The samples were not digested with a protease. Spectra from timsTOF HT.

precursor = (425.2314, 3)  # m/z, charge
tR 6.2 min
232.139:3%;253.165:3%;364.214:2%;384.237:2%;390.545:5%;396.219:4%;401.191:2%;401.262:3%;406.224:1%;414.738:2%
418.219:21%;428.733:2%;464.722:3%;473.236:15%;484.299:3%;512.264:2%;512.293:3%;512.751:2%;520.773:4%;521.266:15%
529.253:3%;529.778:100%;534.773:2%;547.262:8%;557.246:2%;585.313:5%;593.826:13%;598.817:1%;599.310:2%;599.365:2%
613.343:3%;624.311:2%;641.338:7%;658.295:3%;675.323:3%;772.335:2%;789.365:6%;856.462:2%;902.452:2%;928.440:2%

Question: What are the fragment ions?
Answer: 232.14 y2, 418.22 y3, 547.26 y4, 675.32 y5, 789.37 y6, 473.24 y7++, 529.78 y8++, 593.83 y9++, 396.22 y9+++, 599.37 b5, 364.21 b6++, 856.46 b7, 428.73 b7++, 401.19 y3-NH3, 529.25 y4-H2O, 658.30 y5-NH3, 772.34 y6-NH3, 928.44 y7-NH3, 464.72 y7-NH3++, 520.77 y8-H2O++, 521.27 y8-NH3++, 585.31 y9-NH3++, 384.24 internal LRN, 512.29 internal LRNQ

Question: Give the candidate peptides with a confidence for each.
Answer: SKLRNQEWGR, firm, 99%